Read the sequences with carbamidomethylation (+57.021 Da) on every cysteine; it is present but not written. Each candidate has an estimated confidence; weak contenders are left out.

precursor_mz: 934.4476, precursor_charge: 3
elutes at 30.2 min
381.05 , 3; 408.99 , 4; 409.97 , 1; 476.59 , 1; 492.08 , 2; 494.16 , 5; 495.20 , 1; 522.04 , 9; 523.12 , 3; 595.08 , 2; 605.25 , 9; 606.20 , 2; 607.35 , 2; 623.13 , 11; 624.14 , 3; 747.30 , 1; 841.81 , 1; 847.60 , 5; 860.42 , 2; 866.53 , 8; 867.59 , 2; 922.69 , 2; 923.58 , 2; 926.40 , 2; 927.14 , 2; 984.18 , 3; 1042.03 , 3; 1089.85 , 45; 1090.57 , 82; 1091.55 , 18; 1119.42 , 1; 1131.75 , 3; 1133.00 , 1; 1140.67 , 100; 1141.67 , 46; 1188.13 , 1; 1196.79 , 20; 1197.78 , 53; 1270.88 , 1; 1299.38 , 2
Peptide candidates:
- GFGFITPDDGGEDLFAHFSAINAAGFK, probability 90%
Chemical formula: C130H181N31O39; Precursor error: +2.7 ppm; Backbone bonds with an ion: 6 of 26; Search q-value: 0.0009; Protein: Cold shock-like protein CspA (cspA_2, A0A1C0XPZ0); Position in protein: 14-40; Stretches of unproven order: G1-F2, P7-D8, D9-K27
Fragment assignments:
a4: 381.05
b4: 408.99
a5: 494.16
b5: 522.04
b5 13C: 523.12
b6-H2O: 605.25
b6-H2O 13C: 606.20
b6: 623.13
b6 13C: 624.14
y24+++: 847.60
y25+++: 866.53
y19++: 984.18
y21++: 1089.85
y22++: 1140.67
y23++: 1196.79

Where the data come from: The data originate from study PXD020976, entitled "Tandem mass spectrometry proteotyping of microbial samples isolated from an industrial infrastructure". Proteins were subjected to digestion with trypsin. MS/MS acquired on LTQ Orbitrap. Expect fragment mass errors of up to 0.5 m/z.